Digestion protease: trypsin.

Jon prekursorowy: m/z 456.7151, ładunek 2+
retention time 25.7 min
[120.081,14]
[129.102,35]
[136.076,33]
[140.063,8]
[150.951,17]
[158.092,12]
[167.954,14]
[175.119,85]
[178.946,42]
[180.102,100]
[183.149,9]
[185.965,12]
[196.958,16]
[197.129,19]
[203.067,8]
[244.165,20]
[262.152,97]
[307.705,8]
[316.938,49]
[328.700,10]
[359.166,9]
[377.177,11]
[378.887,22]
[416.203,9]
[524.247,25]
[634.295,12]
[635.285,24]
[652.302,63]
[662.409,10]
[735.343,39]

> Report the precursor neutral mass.
It is 911.416 Da, since (m/z − 1.00728) × 2 gives that value.

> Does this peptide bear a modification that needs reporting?
Yes, list oxidation on M2.

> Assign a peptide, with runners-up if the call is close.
{"IM[Oxidation]QFDSR": "99%"}

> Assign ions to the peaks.
- 120.081: F immonium
- 158.092: y(1)-NH3
- 175.119: y(1)
- 197.129: b(2)-CH4SO
- 203.067: internal DS
- 262.152: y(2)
- 359.166: y(3)-H2O
- 377.177: y(3)
- 524.247: y(4)
- 634.295: y(5)-H2O
- 635.285: y(5)-NH3
- 652.302: y(5)
- 735.343: y(6)-CH4SO